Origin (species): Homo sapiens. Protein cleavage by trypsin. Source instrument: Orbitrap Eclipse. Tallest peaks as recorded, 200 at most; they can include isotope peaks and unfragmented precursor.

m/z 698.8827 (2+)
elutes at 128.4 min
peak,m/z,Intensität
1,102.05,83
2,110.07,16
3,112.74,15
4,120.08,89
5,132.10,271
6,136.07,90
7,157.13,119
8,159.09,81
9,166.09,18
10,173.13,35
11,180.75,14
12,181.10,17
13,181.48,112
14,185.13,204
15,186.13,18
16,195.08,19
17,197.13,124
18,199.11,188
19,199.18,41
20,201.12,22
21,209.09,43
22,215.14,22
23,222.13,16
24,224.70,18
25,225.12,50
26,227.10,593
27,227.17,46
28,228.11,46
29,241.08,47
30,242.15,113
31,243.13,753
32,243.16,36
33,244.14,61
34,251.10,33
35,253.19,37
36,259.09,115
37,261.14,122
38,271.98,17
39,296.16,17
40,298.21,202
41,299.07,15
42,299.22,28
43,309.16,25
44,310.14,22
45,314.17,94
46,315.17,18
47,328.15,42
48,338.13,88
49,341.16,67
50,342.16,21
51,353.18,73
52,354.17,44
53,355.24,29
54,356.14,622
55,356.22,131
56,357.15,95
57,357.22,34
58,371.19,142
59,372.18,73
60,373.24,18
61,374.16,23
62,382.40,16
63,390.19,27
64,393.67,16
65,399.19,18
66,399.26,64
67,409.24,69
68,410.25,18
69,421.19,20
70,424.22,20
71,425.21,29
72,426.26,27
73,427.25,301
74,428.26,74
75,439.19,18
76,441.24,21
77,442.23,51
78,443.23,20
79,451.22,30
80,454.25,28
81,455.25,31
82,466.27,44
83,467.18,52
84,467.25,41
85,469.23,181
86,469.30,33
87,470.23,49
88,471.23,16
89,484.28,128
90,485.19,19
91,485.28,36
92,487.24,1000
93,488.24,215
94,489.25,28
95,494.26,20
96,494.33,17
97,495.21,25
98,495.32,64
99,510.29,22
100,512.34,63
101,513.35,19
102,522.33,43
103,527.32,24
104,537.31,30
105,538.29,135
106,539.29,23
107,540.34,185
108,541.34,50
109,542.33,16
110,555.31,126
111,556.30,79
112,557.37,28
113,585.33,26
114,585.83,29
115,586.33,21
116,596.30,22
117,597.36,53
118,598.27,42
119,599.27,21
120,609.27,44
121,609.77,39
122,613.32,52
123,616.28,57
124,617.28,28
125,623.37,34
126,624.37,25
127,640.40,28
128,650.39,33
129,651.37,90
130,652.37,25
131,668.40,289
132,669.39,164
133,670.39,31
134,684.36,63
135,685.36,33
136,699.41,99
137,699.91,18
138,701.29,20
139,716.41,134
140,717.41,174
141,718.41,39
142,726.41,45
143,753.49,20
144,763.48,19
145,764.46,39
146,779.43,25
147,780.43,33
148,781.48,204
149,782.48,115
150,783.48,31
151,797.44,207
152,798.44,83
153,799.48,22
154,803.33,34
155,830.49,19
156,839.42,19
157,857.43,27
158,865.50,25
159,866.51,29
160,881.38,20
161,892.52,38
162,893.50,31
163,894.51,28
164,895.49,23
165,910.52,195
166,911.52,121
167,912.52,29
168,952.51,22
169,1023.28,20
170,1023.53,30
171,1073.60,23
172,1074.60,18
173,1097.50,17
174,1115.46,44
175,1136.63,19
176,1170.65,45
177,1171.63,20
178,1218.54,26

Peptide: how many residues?
Number of residues: 12.

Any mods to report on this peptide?
No modification to report.

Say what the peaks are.
102.05 [E immonium], 132.10 [y1], 157.13 [a2], 185.13 [b2], 186.13 [b2 isotope], 199.11 [int. EP-28], 199.18 [int. LL-28], 209.09 [int. EP-18], 227.10 [int. EP], 227.17 [int. LL], 228.11 [int. EP isotope], 241.08 [int. EE-18], 242.15 [int. LQ], 243.13 [y2-18], 244.14 [y2-18 isotope], 259.09 [int. EE], 261.14 [y2], 298.21 [b3], 299.22 [b3 isotope], 338.13 [int. EPE-18], 353.18 [int. ELQ-18], 355.24 [int. LQL], 356.14 [int. EPE], 356.22 [int. LLE], 357.15 [int. EPE isotope], 357.22 [int. LLE isotope], 371.19 [int. ELQ], 372.18 [y3-18], 390.19 [y3], 399.26 [a4], 409.24 [b4-18], 410.25 [b4-18 isotope], 427.25 [b4], 428.26 [b4 isotope], 469.23 [y4-18], 469.30 [int. LLEL], 470.23 [y4-18 isotope], 484.28 [int. LELQ], 485.28 [int. LELQ isotope], 487.24 [y4], 488.24 [y4 isotope], 489.25 [y4 2nd isotope], 512.34 [a5], 513.35 [a5 isotope], 522.33 [b5-18], 540.34 [b5], 541.34 [b5 isotope], 598.27 [y5-18], 599.27 [y5-18 isotope], 616.28 [y5], 640.40 [a6], 650.39 [b6-18], 651.37 [b6-17], 652.37 [b6-17 isotope], 668.40 [b6], 763.48 [b7-18], 764.46 [b7-17], 781.48 [b7], 782.48 [b7 isotope], 783.48 [b7 2nd isotope], 839.42 [y7-18], 857.43 [y7], 892.52 [b8-18], 893.50 [b8-17], 894.51 [b8-17 isotope], 910.52 [b8], 911.52 [b8 isotope], 1136.63 [b10]

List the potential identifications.
ALLELQLEPEEL
Confidence in the match: 0.99
Close rivals: none

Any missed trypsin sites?
No, none.

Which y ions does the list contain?
y1, y2, y3, y4, y5 and y7.

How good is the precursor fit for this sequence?
The m/z calculates to 698.8821, so the error is +0.8 ppm.